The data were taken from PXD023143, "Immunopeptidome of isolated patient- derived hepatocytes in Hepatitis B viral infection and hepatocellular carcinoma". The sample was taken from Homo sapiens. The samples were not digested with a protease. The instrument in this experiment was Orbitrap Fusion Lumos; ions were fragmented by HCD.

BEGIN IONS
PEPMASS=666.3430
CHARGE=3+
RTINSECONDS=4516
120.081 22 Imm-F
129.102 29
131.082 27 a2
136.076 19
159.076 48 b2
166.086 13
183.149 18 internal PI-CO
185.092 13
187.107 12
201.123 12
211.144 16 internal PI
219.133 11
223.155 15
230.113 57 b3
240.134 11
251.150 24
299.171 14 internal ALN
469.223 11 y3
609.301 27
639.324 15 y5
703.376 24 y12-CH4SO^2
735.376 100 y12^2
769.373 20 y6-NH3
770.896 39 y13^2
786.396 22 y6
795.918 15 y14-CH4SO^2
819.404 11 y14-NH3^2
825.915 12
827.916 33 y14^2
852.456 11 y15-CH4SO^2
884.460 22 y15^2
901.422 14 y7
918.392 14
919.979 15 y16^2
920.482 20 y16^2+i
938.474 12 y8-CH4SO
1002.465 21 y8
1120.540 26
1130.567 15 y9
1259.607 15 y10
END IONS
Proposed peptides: {"SAALNAPIEKTDFGIFRM[+15.9949]": "near certain"}
Calculated mass: 1996.0088 Da
Cleavages seen: 12 of 17
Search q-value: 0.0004
Protein's organism: Homo sapiens